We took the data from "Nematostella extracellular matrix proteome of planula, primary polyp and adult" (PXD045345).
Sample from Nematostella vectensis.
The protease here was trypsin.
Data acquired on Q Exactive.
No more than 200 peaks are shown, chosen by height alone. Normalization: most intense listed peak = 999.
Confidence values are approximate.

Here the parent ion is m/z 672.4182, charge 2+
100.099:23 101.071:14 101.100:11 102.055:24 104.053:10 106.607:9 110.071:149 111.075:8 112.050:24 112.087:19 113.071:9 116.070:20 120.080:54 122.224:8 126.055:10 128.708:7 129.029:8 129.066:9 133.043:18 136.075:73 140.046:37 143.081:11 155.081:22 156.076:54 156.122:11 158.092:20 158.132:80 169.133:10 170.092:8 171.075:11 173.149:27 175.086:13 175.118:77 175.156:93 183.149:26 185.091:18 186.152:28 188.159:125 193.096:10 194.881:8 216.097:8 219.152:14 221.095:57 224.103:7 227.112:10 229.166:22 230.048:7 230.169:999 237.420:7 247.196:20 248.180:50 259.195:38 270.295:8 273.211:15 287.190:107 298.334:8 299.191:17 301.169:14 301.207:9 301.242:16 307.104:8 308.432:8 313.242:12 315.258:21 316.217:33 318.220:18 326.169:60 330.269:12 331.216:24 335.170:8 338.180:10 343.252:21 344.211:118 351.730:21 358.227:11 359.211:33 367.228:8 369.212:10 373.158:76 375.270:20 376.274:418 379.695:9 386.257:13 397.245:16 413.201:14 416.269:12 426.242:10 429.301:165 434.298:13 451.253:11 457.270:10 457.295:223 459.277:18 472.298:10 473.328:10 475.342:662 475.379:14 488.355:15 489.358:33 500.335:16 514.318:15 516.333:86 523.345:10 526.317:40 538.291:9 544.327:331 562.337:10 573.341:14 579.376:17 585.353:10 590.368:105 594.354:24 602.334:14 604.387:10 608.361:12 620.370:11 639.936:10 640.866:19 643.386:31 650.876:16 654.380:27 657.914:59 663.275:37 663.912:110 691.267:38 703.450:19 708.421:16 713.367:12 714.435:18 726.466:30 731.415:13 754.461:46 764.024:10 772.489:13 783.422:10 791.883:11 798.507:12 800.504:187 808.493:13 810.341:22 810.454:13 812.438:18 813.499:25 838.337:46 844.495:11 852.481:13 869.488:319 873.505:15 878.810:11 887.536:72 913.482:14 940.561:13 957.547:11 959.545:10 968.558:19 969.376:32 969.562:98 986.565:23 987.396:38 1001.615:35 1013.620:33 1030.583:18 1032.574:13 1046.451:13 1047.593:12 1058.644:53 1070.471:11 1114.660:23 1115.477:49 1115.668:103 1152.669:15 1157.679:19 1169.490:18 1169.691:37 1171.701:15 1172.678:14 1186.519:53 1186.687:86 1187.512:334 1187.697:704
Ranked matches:
- [TMT6plex]-GGLSPLDVK[TMT6plex] - secure
Matched intensity: 47%
Bond coverage: 8 of 8
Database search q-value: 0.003
Ion assignments: 230.169 (whole tag); 259.195 (a1); 287.190 (b1); 316.217 (a2); 326.169 (internal PLD); 344.211 (b2); 376.274 (y1); 413.201 (internal SPLD); 429.301 (a3); 457.295 (b3); 475.342 (y2); 516.333 (a4); 526.317 (b4-H2O); 544.327 (b4); 573.341 (y3-NH3); 590.368 (y3); 703.450 (y4); 726.466 (a6); 754.461 (b6); 800.504 (y5); 869.488 (b7); 887.536 (y6); 940.561 (a8); 968.558 (b8)